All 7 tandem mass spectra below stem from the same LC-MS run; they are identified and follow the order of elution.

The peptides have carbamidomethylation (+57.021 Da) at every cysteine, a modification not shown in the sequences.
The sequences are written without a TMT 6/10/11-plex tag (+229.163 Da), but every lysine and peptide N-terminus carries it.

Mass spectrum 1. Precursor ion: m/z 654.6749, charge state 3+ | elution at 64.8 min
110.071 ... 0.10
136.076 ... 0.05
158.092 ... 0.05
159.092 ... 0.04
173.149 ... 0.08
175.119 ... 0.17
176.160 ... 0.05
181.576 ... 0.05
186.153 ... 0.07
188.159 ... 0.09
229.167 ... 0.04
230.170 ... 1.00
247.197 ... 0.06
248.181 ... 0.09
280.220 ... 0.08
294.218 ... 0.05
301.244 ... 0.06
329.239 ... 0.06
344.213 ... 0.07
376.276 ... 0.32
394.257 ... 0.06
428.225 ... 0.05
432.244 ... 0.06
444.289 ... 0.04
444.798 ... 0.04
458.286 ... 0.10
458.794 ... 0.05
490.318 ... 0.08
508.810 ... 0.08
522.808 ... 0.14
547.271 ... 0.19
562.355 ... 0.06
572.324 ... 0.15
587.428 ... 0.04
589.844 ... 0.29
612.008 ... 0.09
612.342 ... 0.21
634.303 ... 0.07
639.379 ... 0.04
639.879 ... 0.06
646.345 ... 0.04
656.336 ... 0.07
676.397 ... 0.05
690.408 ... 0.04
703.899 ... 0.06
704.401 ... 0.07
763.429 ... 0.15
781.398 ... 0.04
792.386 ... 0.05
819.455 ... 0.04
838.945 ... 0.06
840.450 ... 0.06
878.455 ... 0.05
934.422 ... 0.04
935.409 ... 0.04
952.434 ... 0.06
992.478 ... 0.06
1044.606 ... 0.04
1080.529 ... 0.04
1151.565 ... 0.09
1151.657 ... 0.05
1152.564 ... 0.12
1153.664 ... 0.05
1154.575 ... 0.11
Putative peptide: KLSEFDVEM[Oxidation]SM[Oxidation]R (0.90)
Matched intensity: 32%
Peaks accounted for:
- y1-NH3, 158.09
- y1, 175.12
- tag ion, 230.17
- b1^2, 294.22
- b4^2, 458.79
- b1, 587.43
- b6^2, 589.84
- b7^2, 639.38
- b7^2 M+1, 639.88
- b8^2, 703.90
- b8^2 M+1, 704.40

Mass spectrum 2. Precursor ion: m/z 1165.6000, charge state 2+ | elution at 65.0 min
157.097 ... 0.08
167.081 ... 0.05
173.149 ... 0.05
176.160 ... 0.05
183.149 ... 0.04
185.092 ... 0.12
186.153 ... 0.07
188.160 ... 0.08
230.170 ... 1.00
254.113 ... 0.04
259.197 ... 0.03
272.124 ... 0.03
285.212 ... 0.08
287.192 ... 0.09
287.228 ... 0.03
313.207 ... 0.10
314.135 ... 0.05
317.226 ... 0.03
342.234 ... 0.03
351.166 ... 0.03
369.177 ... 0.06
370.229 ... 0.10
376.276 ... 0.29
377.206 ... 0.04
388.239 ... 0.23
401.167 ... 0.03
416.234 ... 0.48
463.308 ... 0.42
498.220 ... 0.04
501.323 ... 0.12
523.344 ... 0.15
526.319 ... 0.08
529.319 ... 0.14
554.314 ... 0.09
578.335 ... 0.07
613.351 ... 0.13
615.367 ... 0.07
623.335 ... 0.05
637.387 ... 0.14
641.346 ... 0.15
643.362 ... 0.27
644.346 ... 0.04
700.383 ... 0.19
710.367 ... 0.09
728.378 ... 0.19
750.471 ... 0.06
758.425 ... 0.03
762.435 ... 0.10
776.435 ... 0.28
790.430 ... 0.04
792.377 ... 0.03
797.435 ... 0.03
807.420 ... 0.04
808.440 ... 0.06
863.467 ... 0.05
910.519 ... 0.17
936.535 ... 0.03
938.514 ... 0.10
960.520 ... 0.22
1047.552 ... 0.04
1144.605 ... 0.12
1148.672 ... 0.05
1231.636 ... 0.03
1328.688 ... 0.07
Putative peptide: M[Oxidation]GPSSSPIPSPSPSPTDSK (0.99)
Matched intensity: 49%
Peaks accounted for:
- tag ion, 230.17
- internal PSS-H2O, 254.11
- internal PSS, 272.12
- internal PTD, 314.14
- internal PSPS, 369.18
- b2-CH4SO, 370.23
- y1, 376.28
- b1, 377.21
- internal SPTD, 401.17
- y2, 463.31
- internal PSPTD, 498.22
- b4-CH4SO, 554.31
- y3, 578.34
- b5-CH4SO, 641.35
- b6-CH4SO, 728.38
- y5-H2O, 758.43
- y5, 776.44
- b6, 792.38
- y6, 863.47
- b8-CH4SO, 938.51
- y7, 960.52
- y8, 1047.55
- y9, 1144.61
- y10, 1231.64
- y11, 1328.69

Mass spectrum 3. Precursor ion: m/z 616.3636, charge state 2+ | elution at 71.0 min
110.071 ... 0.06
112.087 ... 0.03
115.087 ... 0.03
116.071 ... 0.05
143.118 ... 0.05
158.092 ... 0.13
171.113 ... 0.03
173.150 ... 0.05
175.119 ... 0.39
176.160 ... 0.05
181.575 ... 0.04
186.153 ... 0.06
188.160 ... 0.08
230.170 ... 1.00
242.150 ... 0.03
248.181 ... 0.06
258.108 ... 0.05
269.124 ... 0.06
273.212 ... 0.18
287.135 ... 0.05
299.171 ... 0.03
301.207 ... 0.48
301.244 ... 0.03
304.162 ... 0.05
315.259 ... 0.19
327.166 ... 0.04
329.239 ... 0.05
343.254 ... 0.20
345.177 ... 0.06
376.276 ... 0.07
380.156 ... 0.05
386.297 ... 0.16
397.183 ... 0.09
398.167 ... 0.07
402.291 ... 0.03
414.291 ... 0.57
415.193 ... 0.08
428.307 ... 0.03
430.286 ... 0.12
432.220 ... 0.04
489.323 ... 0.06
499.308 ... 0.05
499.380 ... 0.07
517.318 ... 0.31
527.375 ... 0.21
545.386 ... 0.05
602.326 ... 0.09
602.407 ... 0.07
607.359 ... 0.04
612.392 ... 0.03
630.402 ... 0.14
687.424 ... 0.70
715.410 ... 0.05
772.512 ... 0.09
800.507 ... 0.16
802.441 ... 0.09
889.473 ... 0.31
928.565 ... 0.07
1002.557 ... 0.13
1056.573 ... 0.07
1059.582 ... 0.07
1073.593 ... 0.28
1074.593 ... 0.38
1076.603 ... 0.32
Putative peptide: LSSIGIQER (0.99)
Matched intensity: 53%
Peaks accounted for:
- Imm-R-NH3, 112.09
- y1-NH3, 158.09
- y1, 175.12
- tag ion, 230.17
- y2-NH3, 287.14
- internal GIQ, 299.17
- y2, 304.16
- a1, 315.26
- b1, 343.25
- internal SSIG, 345.18
- a2, 402.29
- y3-NH3, 415.19
- b2, 430.29
- y3, 432.22
- a3, 489.32
- b3-H2O, 499.31
- b3, 517.32
- y5, 602.33
- a4, 602.41
- precursor-H2O^2, 607.36
- b4-H2O, 612.39
- b4, 630.40
- b5, 687.42
- y6, 715.41
- a6, 772.51
- b6, 800.51
- y7, 802.44
- y8, 889.47
- b7, 928.57

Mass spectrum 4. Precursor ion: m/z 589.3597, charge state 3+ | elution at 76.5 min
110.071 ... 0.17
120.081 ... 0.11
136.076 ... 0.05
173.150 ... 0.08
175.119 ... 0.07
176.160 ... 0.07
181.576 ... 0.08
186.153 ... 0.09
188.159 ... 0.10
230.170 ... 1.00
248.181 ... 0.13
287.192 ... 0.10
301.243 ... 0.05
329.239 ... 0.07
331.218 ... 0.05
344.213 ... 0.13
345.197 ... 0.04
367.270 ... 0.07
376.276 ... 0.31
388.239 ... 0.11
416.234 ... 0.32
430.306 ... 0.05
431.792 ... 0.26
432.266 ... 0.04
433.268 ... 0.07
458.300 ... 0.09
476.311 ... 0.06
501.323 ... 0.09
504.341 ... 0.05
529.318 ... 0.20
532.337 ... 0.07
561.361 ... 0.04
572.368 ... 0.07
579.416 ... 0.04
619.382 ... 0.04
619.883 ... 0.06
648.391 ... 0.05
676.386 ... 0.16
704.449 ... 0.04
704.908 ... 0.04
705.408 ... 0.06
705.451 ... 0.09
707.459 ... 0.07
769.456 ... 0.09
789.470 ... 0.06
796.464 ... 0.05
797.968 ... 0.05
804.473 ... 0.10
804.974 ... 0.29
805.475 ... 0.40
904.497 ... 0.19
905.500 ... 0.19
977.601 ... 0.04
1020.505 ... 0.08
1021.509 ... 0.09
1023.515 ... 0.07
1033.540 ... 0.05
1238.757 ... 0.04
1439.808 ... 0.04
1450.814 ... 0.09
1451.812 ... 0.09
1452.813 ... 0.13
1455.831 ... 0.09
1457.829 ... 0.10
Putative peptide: GEIFLDEKK (0.99)
Matched intensity: 47%
Peaks accounted for:
- Imm-F, 120.08
- tag ion, 230.17
- b1, 287.19
- y2^2, 367.27
- y1, 376.28
- a2, 388.24
- b2, 416.23
- y3^2, 431.79
- a3, 501.32
- b3, 529.32
- y6^2, 619.38
- y6^2 M+1, 619.88
- a4, 648.39
- b4, 676.39
- b5, 789.47
- b6, 904.50
- b6 M+1, 905.50
- y4, 977.60
- b7, 1033.54

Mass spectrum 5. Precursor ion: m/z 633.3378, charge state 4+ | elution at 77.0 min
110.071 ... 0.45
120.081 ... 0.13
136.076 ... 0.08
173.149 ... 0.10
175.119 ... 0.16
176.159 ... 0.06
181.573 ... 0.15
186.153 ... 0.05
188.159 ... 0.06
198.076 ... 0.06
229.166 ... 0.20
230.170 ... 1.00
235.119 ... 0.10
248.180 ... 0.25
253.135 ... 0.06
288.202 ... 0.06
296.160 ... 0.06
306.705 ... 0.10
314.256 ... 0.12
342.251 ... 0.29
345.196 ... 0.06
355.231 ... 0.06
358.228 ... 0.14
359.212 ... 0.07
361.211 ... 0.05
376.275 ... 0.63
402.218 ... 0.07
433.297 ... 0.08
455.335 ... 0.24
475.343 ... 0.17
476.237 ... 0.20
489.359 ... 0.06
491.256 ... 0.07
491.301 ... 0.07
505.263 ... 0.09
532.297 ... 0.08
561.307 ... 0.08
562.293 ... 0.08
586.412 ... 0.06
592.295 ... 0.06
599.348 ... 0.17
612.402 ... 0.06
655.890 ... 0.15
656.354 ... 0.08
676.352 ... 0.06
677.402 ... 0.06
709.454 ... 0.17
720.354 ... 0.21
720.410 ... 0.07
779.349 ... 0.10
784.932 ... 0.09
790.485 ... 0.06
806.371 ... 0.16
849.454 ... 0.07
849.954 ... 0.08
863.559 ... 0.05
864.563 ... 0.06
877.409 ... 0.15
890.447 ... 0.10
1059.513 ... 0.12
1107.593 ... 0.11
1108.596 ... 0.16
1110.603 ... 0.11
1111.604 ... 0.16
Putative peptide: QM[Oxidation]SQLEEELGTAHRELGK (0.99)
Matched intensity: 39%
Peaks accounted for:
- Imm-H, 110.07
- tag ion, 230.17
- b1, 358.23
- y1, 376.28
- y2, 433.30
- b2, 505.26
- b3, 592.30
- y9^2, 599.35
- y10^2, 655.89
- b4-CH4SO, 656.35
- b4, 720.35
- y11^2, 720.41
- y12^2, 784.93
- y13^2, 849.45
- y13^2 M+1, 849.95

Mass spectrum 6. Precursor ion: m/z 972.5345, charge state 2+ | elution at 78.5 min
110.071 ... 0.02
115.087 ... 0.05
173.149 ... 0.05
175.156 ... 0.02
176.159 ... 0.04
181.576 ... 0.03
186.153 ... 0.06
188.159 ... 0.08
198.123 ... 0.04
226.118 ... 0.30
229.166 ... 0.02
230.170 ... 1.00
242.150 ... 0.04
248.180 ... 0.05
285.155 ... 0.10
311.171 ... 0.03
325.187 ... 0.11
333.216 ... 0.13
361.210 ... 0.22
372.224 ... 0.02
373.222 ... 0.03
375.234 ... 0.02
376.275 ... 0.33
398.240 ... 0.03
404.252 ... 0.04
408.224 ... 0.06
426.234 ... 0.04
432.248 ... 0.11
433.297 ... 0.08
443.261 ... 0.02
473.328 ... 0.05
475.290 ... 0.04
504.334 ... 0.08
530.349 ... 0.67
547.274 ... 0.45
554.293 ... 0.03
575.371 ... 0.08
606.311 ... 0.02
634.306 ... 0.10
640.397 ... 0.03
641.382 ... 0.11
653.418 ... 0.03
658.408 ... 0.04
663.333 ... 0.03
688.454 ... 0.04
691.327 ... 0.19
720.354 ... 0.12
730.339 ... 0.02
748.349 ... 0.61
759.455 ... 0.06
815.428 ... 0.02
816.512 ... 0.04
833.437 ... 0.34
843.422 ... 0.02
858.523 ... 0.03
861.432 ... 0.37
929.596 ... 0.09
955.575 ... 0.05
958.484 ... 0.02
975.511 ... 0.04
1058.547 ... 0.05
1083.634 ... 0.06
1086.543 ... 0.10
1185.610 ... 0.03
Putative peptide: MADSGGLPQVTQPGK (0.99)
Matched intensity: 82%
Peaks accounted for:
- internal PQ-CO, 198.12
- internal PQ, 226.12
- tag ion, 230.17
- internal PQV, 325.19
- a1, 333.22
- b1, 361.21
- y1, 376.28
- a2, 404.25
- internal PQVT, 426.23
- b2, 432.25
- y2, 433.30
- y3, 530.35
- b3, 547.27
- internal PQVTQ, 554.29
- a4, 606.31
- b4, 634.31
- y4-H2O, 640.40
- y4-NH3, 641.38
- y4, 658.41
- a5, 663.33
- b5, 691.33
- a6, 720.35
- b6-H2O, 730.34
- b6, 748.35
- y5, 759.46
- a7, 833.44
- b7-H2O, 843.42
- y6, 858.52
- b7, 861.43
- b8, 958.48
- a9, 1058.55
- y8, 1083.63
- b9, 1086.54
- b10, 1185.61

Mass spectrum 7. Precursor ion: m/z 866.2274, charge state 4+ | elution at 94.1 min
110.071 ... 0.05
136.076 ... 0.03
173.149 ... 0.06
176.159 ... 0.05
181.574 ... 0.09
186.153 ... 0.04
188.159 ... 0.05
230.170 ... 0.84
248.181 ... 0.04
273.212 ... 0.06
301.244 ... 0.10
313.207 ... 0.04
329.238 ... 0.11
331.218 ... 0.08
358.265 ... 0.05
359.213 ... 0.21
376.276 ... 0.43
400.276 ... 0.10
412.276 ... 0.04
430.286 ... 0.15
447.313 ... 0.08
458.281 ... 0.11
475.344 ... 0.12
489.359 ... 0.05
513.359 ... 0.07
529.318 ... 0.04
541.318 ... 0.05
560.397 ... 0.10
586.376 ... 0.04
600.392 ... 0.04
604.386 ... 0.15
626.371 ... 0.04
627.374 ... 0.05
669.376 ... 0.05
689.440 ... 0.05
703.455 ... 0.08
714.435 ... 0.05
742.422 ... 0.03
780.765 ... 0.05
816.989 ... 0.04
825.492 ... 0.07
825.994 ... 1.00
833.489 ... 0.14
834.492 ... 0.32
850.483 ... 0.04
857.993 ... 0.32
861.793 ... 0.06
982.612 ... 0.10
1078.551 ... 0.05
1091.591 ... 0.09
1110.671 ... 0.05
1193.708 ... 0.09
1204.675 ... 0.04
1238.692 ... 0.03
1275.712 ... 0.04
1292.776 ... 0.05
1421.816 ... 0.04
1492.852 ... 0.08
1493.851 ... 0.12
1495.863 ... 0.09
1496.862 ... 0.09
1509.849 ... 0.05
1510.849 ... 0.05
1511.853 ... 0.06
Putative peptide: VALSNM[Oxidation]NVIDRKPYPDDENLVEVK (0.90)
Matched intensity: 32%
Peaks accounted for:
- Imm-Y, 136.08
- tag ion, 230.17
- a1, 301.24
- b1, 329.24
- y1-H2O, 358.27
- y1, 376.28
- b2, 400.28
- y2, 475.34
- b3, 513.36
- y3-H2O, 586.38
- b4, 600.39
- y3, 604.39
- y4, 703.46
- b5, 714.44
- b10-CH4SO, 1238.69

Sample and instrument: Organism of origin: Mus musculus. Sample details: strain: C57BL/6J background; material: hippocampus; time: postnatal day 20; extract: total proteome (phospho-enrichment flow-through), high-pH reversed-phase fraction; tmt mix: 5 control and 5 Ndr1/2 double knockout hippocampi; fraction: high-pH fraction 4. Protein digestion was performed with trypsin. Data were collected with HCD fragmentation on Orbitrap Eclipse.